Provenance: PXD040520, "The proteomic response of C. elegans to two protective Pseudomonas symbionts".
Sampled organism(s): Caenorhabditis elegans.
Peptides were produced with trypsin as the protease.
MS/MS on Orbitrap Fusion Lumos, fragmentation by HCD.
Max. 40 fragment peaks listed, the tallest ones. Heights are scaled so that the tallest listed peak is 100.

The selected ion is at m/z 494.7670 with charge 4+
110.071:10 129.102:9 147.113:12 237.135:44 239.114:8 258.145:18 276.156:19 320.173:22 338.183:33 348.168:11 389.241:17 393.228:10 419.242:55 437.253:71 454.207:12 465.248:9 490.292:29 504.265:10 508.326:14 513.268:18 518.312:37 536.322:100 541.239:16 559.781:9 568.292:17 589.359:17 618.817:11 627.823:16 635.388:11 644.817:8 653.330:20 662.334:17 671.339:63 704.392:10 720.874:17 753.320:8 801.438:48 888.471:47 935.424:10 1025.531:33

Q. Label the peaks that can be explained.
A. 536.32 -> b5, 437.25 -> b4, 671.34 -> y12 2+, 419.24 -> b4-H2O, 801.44 -> y7, 888.47 -> y8, 237.14 -> b2, 518.31 -> b5-H2O, 338.18 -> b3, 1025.53 -> y9, 490.29 -> y4, 320.17 -> b3-H2O, 276.16 -> y2, 513.27 -> y9 2+, 258.15 -> y2-H2O, 662.33 -> y12-H2O 2+, 720.87 -> y13 2+, 389.24 -> y3, 589.36 -> y5, 568.29 -> y10-H2O 2+, 627.82 -> y11 2+, 508.33 -> a5, 147.11 -> y1, 454.21 -> internal-STQH, 635.39 -> b6, 618.82 -> y11-H2O 2+, 110.07 -> Imm-H, 704.39 -> y6, 504.27 -> y9-H2O 2+, 129.10 -> y1-H2O, 239.11 -> internal-HT

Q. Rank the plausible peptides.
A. VHTVVVSTQHSPDVTLEK, almost certain

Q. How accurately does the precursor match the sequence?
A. The deviation from the calculated m/z of 494.7666 is +0.7 ppm.

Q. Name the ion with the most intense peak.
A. The peak at m/z 536.322 belongs to b5, i.e. the first 5 residues (VHTVV), charge 1+.

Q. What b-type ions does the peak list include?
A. b2, b3, b4, b5 and b6.